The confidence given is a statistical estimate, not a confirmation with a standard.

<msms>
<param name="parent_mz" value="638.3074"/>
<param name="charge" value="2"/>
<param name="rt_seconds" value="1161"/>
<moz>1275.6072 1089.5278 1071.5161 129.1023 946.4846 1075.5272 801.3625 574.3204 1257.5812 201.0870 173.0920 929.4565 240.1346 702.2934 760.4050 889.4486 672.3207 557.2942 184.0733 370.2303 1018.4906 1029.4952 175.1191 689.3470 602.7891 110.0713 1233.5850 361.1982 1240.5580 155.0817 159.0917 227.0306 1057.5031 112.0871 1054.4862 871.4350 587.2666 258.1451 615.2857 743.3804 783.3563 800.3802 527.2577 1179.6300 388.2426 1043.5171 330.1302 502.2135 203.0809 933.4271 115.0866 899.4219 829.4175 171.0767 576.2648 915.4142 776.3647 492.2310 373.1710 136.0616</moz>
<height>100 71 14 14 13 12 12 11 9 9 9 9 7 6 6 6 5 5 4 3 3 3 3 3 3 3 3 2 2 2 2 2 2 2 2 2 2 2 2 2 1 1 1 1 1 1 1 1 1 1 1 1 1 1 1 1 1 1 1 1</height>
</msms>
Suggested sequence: AEEKEDGRRW
Posterior probability: 0.99
Other candidates: none in contention
Calculated monoisotopic mass: 1274.6004 Da; Error: -0.1 ppm; Matched intensity: 59%; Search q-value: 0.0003; Source protein: BCL2/adenovirus E1B 19 kDa protein-interacting protein 2 (BNIP2, Q12982); Species: Homo sapiens; Precursor neutral mass: 1274.600 Da; Order not fixed by the main ion series: K4-E5, G7-R8
What each peak is: 361.1982 is y2, 574.3204 is y4, 689.3470 is y5, 946.4846 is y7, 1075.5272 is y8, 602.7891 is y9 2+, 201.0870 is b2, 330.1302 is b3, 587.2666 is b5, 702.2934 is b6, 915.4142 is b8, 1071.5161 is b9, 557.2942 is y4-NH3, 672.3207 is y5-NH3, 800.3802 is y6-H2O, 801.3625 is y6-NH3, 929.4565 is y7-NH3, 1054.4862 is b9-NH3, 527.2577 is b9-H2O 2+, 173.0920 is a2, 1043.5171 is a9, 1275.6072 is precursor, 370.2303 is int. GRR, 373.1710 is int. KED, 502.2135 is int. EKED, 112.0871 is imm. R-NH3, 159.0917 is imm. W

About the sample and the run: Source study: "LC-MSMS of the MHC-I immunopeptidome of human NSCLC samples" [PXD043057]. The sample originates from Homo sapiens. Sample details: material: lung tumor tissue; clinical group: non-small cell lung carcinoma; extract: MHC class I immunoprecipitation (W6/32), eluted peptides. Protease digestion: not performed. The mass spectrometer was orbitrap.